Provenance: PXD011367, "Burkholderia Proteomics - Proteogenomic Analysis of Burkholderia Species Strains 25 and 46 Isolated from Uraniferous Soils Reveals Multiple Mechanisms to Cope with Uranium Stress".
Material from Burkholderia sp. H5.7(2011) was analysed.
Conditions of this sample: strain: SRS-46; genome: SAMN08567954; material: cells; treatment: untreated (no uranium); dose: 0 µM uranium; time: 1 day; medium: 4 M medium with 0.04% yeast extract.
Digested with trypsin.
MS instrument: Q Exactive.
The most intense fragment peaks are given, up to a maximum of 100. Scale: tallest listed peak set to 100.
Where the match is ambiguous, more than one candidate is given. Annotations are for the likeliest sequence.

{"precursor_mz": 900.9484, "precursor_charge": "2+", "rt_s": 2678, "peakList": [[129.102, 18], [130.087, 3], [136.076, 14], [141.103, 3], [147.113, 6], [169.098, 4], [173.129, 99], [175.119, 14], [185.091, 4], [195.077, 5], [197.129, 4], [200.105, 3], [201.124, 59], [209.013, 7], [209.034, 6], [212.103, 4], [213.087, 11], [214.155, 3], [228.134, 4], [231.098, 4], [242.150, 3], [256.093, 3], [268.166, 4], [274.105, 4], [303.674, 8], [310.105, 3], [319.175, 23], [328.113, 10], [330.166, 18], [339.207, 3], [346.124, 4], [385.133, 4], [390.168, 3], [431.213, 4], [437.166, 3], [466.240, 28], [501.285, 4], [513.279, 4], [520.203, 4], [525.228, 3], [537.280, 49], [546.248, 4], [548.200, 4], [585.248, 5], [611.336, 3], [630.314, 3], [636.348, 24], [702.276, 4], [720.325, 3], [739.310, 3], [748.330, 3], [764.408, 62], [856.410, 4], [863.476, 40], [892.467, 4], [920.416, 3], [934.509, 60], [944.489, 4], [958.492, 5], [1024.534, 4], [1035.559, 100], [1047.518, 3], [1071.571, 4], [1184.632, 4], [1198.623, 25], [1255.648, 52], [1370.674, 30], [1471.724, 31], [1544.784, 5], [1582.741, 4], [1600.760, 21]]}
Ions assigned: y1 +R 175.119, y3 +GS 319.175, y4 +F 466.240, y5 +A 537.280, y6 +V 636.348, y7 +Q 764.408, y8 +V 863.476, y9 +A 934.509, y10 +T 1035.559, y11 +Y 1198.623, y12 +G 1255.648, y13 +D 1370.674, y14 +T 1471.724, y15 +E 1600.760, b2 +TV 201.124, b3 +E 330.166, b4 +T 431.213, b5 +D 546.248, y15-H2O 1582.741, b6-H2O 585.248, a2 173.129, internal ET-H2O 213.087, internal VQ 228.134, internal ET 231.098, internal TDG-H2O 256.093, internal TDG 274.105, internal ETD-H2O 328.113, internal ETD 346.124, internal TDGY 437.166, Imm-Y 136.076
Peptide call: TVETDGYTAVQVAFGSR, probability 99%
Intensity explained: 82%
Bond coverage: 14 of 16